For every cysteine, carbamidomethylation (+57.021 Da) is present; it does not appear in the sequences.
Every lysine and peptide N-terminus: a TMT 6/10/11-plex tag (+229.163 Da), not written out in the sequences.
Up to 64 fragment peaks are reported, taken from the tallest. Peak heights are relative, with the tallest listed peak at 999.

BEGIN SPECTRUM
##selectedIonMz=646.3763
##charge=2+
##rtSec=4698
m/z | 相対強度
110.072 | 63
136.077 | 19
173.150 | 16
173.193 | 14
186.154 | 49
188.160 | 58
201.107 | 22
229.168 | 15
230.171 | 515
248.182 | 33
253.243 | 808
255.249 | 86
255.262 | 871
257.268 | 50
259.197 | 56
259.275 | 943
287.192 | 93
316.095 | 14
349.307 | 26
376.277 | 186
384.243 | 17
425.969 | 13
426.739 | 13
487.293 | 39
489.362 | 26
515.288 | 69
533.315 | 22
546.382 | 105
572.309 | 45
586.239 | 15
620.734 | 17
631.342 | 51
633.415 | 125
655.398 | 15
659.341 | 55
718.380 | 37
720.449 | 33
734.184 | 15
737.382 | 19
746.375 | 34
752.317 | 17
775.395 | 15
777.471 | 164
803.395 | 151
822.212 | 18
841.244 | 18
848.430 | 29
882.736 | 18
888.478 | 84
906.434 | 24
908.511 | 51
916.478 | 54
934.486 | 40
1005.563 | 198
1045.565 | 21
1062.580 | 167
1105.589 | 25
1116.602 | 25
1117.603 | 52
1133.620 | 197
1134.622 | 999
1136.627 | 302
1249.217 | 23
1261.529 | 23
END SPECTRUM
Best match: GPMGSSGIK
Conf.: secure
PTMs: only the fixed ones; Elemental formula: C50[13C]8H100N12[15N]2O16S; Calculated monoisotopic mass: 1290.7372 Da; Precursor mass error: +0.7 ppm; Intensity explained: 30%; Bond coverage: 8 of 8; Protein match: Coiled-coil domain-containing protein 72 homolog (MGAL_10B056366, A0A8B6HC17); Taxon: Mytilus galloprovincialis; Precursor neutral mass: 1290.738 Da; Residues whose order the peaks leave open: none
Explained peaks: 376.277: y1, 489.362: y2, 546.382: y3, 633.415: y4, 720.449: y5, 777.471: y6, 908.511: y7, 1005.563: y8, 287.192: b1, 384.243: b2, 515.288: b3, 572.309: b4, 659.341: b5, 746.375: b6, 803.395: b7, 916.478: b8, 259.197: a1, 487.293: a3, 631.342: a5, 718.380: a6, 775.395: a7, 888.478: a8, 230.171: tag ion

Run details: This one is from Mytilus galloprovincialis. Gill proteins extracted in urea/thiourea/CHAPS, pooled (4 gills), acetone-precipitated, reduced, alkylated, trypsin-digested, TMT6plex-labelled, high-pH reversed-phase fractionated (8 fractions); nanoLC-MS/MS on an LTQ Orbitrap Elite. Sample details: run type: fraction series; material: gills; mixed conditions: control, solvent control (acetone) and TDCPP 10 µg/L at 7 and 28 days; extract: high pH reversed-phase peptide fraction; fraction: fraction 6. Enzymatic digestion was performed using trypsin. Analysis was carried out on LTQ Orbitrap Elite.